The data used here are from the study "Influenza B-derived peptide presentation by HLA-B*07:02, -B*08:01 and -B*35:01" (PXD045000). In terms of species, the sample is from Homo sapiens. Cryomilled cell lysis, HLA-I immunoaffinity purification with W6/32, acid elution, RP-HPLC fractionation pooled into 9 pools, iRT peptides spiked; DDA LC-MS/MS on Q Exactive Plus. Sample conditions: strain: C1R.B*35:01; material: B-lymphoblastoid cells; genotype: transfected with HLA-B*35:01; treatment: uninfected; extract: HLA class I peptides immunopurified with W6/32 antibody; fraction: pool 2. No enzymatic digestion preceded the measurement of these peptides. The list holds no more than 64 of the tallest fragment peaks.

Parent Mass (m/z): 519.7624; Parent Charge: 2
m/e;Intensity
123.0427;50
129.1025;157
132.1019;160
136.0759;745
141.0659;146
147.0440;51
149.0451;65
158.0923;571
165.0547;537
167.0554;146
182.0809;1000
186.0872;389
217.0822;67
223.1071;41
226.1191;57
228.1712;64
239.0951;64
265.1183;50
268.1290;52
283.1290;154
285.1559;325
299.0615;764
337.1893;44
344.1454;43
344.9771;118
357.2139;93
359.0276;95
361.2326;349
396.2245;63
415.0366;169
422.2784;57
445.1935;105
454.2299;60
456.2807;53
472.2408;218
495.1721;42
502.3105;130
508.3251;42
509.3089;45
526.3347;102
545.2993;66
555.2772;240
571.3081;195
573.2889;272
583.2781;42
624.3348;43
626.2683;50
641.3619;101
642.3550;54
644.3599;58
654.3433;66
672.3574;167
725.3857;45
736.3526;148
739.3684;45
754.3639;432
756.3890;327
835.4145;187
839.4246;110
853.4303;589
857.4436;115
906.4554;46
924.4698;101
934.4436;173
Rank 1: NAVKLDDTY
Estimated probability: 99%
Alternative assignments: none found
Intensity explained: 58%
Protein match: DnaJ homolog subfamily C member 7 (DNAJC7, Q99615)
Protein positions: 319-327
Taxon: Homo sapiens
Precursor neutral mass: 1037.510 Da
Order not fixed by the main ion series: none
Peak identities: 136.08 imm(Y); 158.09 a2; 182.08 y1; 186.09 b2; 217.08 int DT; 228.17 int VK; 265.12 y2-H2O; 268.13 b3-NH3; 283.13 y2; 285.16 b3; 344.15 int LDD; 357.21 int KLD; 396.22 b4-NH3; 445.19 int LDDT; 456.28 int VKLD; 472.24 int KLDD; 495.17 y4-H2O; 508.33 b5-H2O; 509.31 b5-NH3; 526.33 b5; 624.33 b6-NH3; 626.27 y5; 641.36 b6; 736.35 y6-H2O; 739.37 b7-NH3; 754.36 y6; 756.39 b7; 835.41 y7-H2O; 839.42 b8-H2O; 853.43 y7; 857.44 b8; 906.46 y8-H2O; 924.47 y8